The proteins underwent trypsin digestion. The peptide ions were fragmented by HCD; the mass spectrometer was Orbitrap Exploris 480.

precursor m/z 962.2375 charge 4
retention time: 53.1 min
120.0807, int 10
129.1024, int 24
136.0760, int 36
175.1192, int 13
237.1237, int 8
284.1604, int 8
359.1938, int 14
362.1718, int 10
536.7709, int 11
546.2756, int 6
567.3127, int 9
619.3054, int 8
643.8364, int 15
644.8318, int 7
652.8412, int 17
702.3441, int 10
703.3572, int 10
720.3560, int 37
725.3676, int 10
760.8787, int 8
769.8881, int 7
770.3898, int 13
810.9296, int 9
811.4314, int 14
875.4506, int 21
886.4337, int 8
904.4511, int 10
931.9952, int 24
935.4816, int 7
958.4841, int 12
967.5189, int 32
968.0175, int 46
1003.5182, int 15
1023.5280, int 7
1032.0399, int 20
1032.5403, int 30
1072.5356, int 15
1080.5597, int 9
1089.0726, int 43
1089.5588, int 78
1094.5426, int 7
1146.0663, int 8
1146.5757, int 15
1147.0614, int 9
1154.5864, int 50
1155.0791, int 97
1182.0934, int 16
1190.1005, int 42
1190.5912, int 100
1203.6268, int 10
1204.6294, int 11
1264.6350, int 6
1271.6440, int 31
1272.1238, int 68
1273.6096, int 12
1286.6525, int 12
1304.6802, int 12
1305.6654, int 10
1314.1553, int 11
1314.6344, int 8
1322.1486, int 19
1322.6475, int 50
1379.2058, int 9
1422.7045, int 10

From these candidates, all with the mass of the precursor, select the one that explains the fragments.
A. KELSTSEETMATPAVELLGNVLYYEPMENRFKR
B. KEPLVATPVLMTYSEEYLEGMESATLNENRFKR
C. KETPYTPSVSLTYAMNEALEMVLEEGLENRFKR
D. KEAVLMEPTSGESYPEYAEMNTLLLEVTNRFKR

Selected: C, KETPYTPSVSLTYAMNEALEMVLEEGLENRFKR. Looking at matched b and y ions, we get 2 for A, 1 for B, 20 for C and 2 for D.

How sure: 99%
Annotation:
175.1192,y1
810.9296,y13++
875.4506,y14++
931.9952,y15++
967.5189,y16++
1032.0399,y17++
1089.0726,y18++
1154.5864,y19++
1190.1005,y20++
1271.6440,y21++
1322.1486,y22++
359.1938,b3
619.3054,b5
720.3560,b6
904.4511,b8
1003.5182,b9
1203.6268,b11
1304.6802,b12
652.8412,b12++
769.8881,b14++
1023.5280,y17-NH3++
1080.5597,y18-NH3++
1146.0663,y19-NH3++
702.3441,b6-H2O
886.4337,b8-H2O
1072.5356,b10-H2O
536.7709,b10-H2O++
1286.6525,b12-H2O
643.8364,b12-H2O++
725.3676,b13-H2O++
760.8787,b14-H2O++
284.1604,internal-PSV
362.1718,internal-TPY
120.0807,immonium F
136.0760,immonium Y
811.4314,y13++ iso1
968.0175,y16++ iso1
1032.5403,y17++ iso1
1146.5757,y19-NH3++ iso1
1155.0791,y19++ iso1
1204.6294,b11 iso1
1322.6475,y22++ iso1